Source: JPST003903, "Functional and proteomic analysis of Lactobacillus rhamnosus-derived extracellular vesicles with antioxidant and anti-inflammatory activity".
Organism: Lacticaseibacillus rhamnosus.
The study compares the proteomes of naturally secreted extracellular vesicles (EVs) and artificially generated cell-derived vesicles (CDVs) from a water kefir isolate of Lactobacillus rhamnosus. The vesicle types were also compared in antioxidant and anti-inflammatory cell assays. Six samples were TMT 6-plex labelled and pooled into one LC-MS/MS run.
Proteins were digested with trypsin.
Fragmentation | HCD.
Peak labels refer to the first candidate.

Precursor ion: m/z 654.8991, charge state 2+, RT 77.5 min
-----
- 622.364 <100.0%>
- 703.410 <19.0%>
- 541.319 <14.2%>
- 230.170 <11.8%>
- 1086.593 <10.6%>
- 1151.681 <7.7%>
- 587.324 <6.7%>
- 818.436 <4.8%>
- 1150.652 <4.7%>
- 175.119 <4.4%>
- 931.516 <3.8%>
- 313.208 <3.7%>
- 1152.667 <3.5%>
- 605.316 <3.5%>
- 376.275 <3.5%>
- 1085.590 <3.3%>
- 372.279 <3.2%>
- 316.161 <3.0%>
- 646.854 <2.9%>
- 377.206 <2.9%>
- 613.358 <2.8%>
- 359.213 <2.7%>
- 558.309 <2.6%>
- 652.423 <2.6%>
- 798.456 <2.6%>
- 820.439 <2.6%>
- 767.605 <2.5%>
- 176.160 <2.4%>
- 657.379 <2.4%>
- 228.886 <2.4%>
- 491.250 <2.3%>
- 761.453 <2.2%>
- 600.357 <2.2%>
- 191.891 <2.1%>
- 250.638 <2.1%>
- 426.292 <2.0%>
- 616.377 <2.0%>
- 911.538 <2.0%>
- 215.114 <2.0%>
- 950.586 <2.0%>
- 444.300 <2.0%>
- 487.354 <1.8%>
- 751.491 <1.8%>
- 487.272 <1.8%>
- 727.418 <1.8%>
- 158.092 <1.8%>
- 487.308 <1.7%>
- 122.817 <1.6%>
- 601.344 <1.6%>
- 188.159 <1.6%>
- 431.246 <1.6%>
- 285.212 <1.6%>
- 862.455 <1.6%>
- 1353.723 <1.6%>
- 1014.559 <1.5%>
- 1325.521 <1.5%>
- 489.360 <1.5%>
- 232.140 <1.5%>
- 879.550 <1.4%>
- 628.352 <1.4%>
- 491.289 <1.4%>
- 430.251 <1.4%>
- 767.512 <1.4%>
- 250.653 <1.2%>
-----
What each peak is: 376.28 y1, 489.36 y2, 652.42 y3, 751.49 y4, 879.55 y6, 950.59 y7, 359.21 b1, 430.25 b2, 487.27 b3, 558.31 b4, 657.38 b5, 820.44 b6, 230.17 whole tag
Proposed sequence: [+229.1629]-EAGAVYLK[+229.1629]
Confidence: high, 90%
Lower-ranked matches: none in contention
Modifications: a TMT 6/10/11-plex tag on the N-terminus and a TMT 6/10/11-plex tag on K8
Chemical formula: C55[13C]8H103N11[15N]2O16
Mass error: -1.4 ppm
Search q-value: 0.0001
Protein match: site-specific DNA-methyltransferase (adenine-specific) (E6L36_04915, A0AB74IBE6)
Location: 50-57
Organism: Lacticaseibacillus rhamnosus